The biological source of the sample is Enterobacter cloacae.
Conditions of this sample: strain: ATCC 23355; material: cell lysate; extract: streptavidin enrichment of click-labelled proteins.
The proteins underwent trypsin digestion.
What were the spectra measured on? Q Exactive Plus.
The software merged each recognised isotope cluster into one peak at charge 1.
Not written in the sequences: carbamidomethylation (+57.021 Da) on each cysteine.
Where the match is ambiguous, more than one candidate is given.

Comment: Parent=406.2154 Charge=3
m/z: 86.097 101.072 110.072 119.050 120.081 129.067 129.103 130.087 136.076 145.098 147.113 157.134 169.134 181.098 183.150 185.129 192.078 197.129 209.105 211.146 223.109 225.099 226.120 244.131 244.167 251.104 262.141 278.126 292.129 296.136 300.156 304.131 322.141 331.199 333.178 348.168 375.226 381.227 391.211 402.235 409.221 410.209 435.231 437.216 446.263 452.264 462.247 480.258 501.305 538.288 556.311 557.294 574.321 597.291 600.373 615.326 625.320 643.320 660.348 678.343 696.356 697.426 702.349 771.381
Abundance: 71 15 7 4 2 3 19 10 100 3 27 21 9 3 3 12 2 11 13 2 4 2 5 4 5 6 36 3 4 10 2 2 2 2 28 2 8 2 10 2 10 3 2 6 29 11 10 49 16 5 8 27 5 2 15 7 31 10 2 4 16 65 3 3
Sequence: AHSLAYQLADK
Certainty: firm
Modifications: none; Calculated mass: 1215.6248 Da; Intensity explained: 70%; Observed mass: 1215.624 Da; Residues the ladder does not order: A1-H2
Peak identities: 147.113 [y1] | 262.141 [y2] | 333.178 [y3] | 446.263 [y4] | 574.321 [y5] | 209.105 [b2] | 296.136 [b3] | 409.221 [b4] | 480.258 [b5] | 643.320 [b6] | 771.381 [b7] | 129.103 [y1-H2O] | 130.087 [y1-NH3] | 244.131 [y2-H2O] | 556.311 [y5-H2O] | 557.294 [y5-NH3] | 278.126 [b3-H2O] | 391.211 [b4-H2O] | 462.247 [b5-H2O] | 381.227 [a4] | 452.264 [a5] | 615.326 [a6] | 157.134 [int LA-CO] | 185.129 [int LA] | 225.099 [int HS] | 292.129 [int YQ] | 300.156 [int LAD] | 86.097 [L/I immonium] | 101.072 [Q immonium] | 110.072 [H immonium] | 136.076 [Y immonium]